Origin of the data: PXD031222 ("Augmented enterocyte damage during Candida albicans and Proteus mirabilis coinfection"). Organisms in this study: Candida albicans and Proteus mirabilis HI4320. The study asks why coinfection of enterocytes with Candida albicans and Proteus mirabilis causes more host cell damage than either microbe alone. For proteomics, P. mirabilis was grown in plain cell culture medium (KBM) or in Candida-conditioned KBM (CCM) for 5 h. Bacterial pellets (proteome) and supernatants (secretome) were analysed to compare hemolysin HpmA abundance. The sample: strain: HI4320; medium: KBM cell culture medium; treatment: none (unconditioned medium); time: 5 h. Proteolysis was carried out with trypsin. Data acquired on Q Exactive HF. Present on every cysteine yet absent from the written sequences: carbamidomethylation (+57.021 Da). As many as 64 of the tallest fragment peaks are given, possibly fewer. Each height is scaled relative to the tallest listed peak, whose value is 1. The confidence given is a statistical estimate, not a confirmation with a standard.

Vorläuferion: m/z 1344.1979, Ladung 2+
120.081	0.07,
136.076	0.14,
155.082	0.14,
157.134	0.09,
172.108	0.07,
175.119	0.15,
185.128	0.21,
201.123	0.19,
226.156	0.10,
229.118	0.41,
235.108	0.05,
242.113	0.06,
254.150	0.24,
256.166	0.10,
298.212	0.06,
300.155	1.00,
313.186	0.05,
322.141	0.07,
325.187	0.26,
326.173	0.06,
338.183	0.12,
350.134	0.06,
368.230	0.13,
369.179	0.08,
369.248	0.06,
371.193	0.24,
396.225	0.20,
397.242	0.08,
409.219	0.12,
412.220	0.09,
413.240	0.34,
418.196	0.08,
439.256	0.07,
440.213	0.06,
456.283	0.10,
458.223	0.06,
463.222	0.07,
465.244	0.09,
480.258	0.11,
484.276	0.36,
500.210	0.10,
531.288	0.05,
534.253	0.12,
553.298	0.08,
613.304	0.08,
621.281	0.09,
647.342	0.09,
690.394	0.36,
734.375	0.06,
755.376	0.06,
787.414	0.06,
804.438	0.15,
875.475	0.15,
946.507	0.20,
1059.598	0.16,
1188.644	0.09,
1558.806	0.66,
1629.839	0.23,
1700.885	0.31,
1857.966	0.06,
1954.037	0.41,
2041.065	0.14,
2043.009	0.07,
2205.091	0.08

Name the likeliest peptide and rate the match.
DLALAYSPGVAAPCLEIAANPLAAYR, probability 99%

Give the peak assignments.
y1 = 175.119; y2 = 338.183; y3 = 409.219; y4 = 480.258; y6 = 690.394; y7 = 804.438; y8 = 875.475; y9 = 946.507; y10 = 1059.598; y11 = 1188.644; y14 = 1558.806; y15 = 1629.839; y16 = 1700.885; y19 = 1954.037; y20 = 2041.065; b2 = 229.118; b3 = 300.155; b4 = 413.240; b5 = 484.276; b6 = 647.342; b7 = 734.375; y7-NH3 = 787.414; a2 = 201.123; a5 = 456.283; internal PG = 155.082; internal LA-CO = 157.134; internal LA = 185.128; internal AY = 235.108; internal SPG = 242.113; internal PGV = 254.150; internal ALA = 256.166; internal LAL = 298.212; internal AYS = 322.141; internal NPL = 325.187; internal LALA = 369.248; internal ANPL = 396.225; internal PCLEI = 613.304; immonium Y = 136.076

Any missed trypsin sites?
No, none.

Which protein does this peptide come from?
NADP-dependent malic enzyme (maeB, B4EY66, Proteus mirabilis), residues 34 to 59.

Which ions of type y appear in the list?
y1, y2, y3, y4, y6, y7, y8, y9, y10, y11, y14, y15, y16, y19 and y20.

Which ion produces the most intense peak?
It is b3 at m/z 300.155: the first 3 residues (DLA), charge 1+.